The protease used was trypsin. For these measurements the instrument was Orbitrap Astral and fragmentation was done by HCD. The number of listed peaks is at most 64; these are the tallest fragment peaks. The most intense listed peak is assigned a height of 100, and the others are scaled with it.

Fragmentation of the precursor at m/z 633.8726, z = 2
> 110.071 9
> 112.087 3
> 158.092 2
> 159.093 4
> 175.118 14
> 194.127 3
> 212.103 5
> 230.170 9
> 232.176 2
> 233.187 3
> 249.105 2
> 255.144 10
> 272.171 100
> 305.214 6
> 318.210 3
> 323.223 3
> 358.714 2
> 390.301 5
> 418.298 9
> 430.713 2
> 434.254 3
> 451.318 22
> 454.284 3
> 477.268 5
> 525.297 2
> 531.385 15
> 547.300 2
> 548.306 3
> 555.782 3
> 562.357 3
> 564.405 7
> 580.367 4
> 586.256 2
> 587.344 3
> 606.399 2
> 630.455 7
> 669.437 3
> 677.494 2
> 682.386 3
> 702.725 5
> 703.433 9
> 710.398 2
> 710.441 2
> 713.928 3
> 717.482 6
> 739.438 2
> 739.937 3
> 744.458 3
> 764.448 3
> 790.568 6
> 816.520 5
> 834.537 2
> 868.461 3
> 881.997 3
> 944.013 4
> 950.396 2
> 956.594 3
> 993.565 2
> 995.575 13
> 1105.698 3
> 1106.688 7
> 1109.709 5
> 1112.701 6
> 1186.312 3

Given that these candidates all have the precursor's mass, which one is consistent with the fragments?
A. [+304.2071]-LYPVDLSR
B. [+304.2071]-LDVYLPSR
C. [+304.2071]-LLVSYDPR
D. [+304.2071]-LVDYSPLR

The answer is [+304.2071]-LLVSYDPR, option C.

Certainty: fairly confident
Peak annotations: 175.118 y1+ +R | 272.171 y2+ +P | 418.298 b1+ +[+304.2071]-L | 531.385 b2+ +L | 630.455 b3+ +V | 717.482 b4+ +S | 995.575 b6+ +YD | 158.092 y1-NH3+ | 255.144 y2-NH3+ | 390.301 a1+ | 112.087 immonium R-NH3 | 305.214 cleaved tag